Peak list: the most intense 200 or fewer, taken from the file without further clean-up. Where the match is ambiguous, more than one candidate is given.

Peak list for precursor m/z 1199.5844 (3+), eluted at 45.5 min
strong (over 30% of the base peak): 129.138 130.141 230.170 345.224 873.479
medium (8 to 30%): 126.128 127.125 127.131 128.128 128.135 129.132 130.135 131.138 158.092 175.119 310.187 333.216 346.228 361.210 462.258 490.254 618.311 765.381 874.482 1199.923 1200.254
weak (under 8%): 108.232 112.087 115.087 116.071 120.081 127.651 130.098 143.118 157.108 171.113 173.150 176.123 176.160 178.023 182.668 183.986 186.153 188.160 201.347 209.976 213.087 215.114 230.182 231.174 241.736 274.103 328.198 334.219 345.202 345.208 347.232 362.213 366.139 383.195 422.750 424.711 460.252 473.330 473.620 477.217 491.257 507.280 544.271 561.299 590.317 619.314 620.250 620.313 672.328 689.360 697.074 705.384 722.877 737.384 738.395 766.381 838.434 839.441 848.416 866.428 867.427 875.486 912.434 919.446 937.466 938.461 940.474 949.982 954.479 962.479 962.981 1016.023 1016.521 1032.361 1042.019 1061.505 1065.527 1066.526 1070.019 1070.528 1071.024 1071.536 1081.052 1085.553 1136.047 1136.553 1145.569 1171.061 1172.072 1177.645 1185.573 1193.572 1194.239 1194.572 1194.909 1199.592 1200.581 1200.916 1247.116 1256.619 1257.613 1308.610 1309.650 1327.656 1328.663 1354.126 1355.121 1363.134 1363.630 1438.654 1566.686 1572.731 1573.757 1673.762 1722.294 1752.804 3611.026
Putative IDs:
1. (tmt)-MEQFTAQNEEEK(tmt)TGGMAGGGPDALQTDGLR - 99%
Elemental formula: C144[13C]8H244N40[15N]2O54S2; Calculated mass: 3595.7289 Da; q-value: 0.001; Protein match: Synaptopodin-2 (Synpo2, Q91YE8); Protein positions: 495-524; Order not fixed by the main ion series: N8-E9, P21-D22, A23-L24, G28-L29
Peaks accounted for:
ion	m/z
immonium R-NH3	112.087
immonium F	120.081
reporter	126.128
reporter	127.125
reporter	127.131
reporter	128.128
reporter	128.135
reporter	129.132
reporter	129.138
reporter	130.135
reporter	130.141
reporter	131.138
internal-GL-CO	143.118
y1-H2O	157.108
y1-NH3	158.092
internal-GL	171.113
y1	175.119
y1 iso1	176.123
internal-PD	213.087
intact tag	230.170
intact tag iso1	231.174
internal-TDG	274.103
y3-NH3	328.198
a1	333.216
a1 iso1	334.219
y3	345.224
y3 iso1	346.228
y3 iso2	347.232
b1	361.210
b1 iso1	362.213
y4	460.252
a2	462.258
b2	490.254
b2 iso1	491.257
y5-NH3	544.271
y5	561.299
a3	590.317
b3	618.311
b3 iso1	619.314
b3 iso2	620.313
y6-NH3	672.328
y6	689.360
a4	737.384
b4	765.381
b4 iso1	766.381
a5	838.434
a5 iso1	839.441
b5-H2O	848.416
b5	866.428
b5 iso1	867.427
y8	873.479
y8 iso1	874.482
y8 iso2	875.486
b6-H2O	919.446
b6	937.466
b6 iso1	938.461
b12 2+	962.479
y19 2+	1016.023
y19 2+ iso1	1016.521
b15-NH3 2+	1061.505
b7	1065.527
b7 iso1	1066.526
b15 2+	1070.019
b15 2+ iso1	1070.528
b15 2+ iso2	1071.024
y10	1085.553
b17 2+	1171.061
parent-H2O 3+	1193.572
y13	1256.619
y13 iso1	1257.613
b9	1308.610
y14-H2O	1309.650
y14	1327.656
y14 iso1	1328.663
b22-NH3 2+	1354.126
b11	1566.686
y17	1572.731

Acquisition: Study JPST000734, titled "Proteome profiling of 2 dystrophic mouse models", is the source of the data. Derived from Mus musculus. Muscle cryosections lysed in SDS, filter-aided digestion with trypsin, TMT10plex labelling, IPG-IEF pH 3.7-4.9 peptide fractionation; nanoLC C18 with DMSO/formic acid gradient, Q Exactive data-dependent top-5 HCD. Sample conditions: strain: C57BL/6 background; material: tibialis anterior muscle; health: mixed: healthy and Duchenne muscular dystrophy models; time: 80 weeks of age; multiplexed genotypes: wild type, mdx, mdx52 (3 mice each); fraction: IEF fraction 21. The digestion used trypsin. These are HCD spectra acquired on Q Exactive.